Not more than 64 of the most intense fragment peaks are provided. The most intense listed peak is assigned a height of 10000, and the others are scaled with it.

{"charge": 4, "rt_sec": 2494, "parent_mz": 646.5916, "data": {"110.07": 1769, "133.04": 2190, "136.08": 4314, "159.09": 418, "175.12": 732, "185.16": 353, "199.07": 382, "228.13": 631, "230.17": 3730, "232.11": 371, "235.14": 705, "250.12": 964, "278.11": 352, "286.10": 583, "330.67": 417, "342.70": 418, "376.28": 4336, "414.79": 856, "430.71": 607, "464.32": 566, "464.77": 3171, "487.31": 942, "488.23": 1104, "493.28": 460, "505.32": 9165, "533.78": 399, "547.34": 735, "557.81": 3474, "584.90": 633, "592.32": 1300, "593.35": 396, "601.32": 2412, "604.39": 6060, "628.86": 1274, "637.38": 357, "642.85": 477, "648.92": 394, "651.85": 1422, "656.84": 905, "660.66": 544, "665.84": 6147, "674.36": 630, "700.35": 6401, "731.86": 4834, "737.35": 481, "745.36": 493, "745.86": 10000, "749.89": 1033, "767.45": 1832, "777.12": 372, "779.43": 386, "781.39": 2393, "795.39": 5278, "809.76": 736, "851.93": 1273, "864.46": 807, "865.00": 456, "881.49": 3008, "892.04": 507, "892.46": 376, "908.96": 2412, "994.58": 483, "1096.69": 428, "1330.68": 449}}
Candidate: [TMT6plex]-KLRGEDGESEC[Carbamidomethyl]VINYVEK[TMT6plex] (55%) or K[TMT6plex]LRGEDGESEC[Carbamidomethyl]VINYVEK[TMT6plex] (45%)
The doubt is over which residue is modified.
Source protein: Cytosolic 10-formyltetrahydrofolate dehydrogenase (Aldh1l1, Q8R0Y6)
Location: 394-411
Species: Mus musculus
Observed mass: 2582.337 Da
Assigned peaks for the first candidate:
376.28  y1+
505.32  y2+
604.39  y3+
767.45  y4+
881.49  y5+
994.58  y6+
464.77  b6++
493.28  b7++
557.81  b8++
601.32  b9++
1330.68  b10+
665.84  b10++
745.86  b11++
795.39  b12++
851.93  b13++
908.96  b14++
660.66  b15+++
487.31  y2-H2O+
864.46  y5-NH3+
592.32  b9-H2O++
656.84  b10-H2O++
737.35  b11-NH3++
228.13  internal IN
250.12  internal NY-CO
278.11  internal NY
133.04  imm C(cam)
136.08  imm Y
230.17  tag ion

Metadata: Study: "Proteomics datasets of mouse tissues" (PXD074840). Biological source: Mus musculus. Cleavage enzyme: trypsin. The instrument was Orbitrap Exploris 240, and the fragmentation method was HCD.